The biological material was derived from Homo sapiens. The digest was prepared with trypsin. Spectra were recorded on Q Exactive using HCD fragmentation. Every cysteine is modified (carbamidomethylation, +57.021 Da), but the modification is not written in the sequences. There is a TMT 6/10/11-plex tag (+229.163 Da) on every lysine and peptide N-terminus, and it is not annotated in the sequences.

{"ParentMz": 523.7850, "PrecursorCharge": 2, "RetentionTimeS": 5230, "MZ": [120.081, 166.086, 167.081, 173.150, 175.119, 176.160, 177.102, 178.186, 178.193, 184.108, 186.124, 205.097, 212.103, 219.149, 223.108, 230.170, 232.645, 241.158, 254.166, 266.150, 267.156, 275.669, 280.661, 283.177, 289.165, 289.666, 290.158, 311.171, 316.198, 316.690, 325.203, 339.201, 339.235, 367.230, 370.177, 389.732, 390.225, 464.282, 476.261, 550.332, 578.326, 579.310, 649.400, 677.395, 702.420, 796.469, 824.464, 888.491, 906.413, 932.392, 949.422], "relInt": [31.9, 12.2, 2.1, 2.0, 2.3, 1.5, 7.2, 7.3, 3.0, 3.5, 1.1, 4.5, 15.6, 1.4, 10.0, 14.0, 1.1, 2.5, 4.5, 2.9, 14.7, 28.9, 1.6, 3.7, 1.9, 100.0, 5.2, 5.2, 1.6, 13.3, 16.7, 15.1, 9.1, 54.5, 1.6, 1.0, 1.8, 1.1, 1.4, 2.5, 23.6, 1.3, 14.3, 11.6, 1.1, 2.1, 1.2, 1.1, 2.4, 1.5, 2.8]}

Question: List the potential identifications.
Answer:
* HPNVFGF [99%]

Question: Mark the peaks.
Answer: {"immonium F": 120.08, "y1": 166.09, "y2-H2O": 205.10, "y2": 223.11, "whole tag": 230.17, "internal PNV": 311.17, "b4 2+": 339.20, "a1": 339.24, "b1": 367.23, "y3": 370.18, "b2": 464.28, "a3": 550.33, "b3": 578.33, "a4": 649.40, "b4": 677.40, "a5": 796.47, "b5": 824.46}